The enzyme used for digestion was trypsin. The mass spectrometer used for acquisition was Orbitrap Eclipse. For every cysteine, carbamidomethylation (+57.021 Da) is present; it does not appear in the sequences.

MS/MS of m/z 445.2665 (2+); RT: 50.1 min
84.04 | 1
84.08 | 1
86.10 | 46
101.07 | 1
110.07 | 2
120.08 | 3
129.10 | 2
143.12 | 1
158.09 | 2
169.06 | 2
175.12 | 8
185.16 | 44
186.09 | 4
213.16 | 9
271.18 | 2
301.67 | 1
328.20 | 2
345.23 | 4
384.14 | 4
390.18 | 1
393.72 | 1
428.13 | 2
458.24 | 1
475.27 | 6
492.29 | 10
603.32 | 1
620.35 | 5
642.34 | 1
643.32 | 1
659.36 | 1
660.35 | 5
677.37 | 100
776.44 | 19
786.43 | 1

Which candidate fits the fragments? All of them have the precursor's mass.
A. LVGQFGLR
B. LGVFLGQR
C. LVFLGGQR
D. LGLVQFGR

Choice A (LVGQFGLR).

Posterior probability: 0.99
Fragment annotation: Imm-Q-NH3 = 84.04, Imm-L/I = 86.10, Imm-Q = 101.07, Imm-F = 120.08, y1-NH3 = 158.09, y1 = 175.12, a2 = 185.16, internal GQ = 186.09, b2 = 213.16, y2-NH3 = 271.18, y3-NH3 = 328.20, y3 = 345.23, internal GQFG = 390.18, y4-NH3 = 475.27, y4 = 492.29, y5-NH3 = 603.32, y5 = 620.35, y6-NH3 = 660.35, y6 = 677.37, y7 = 776.44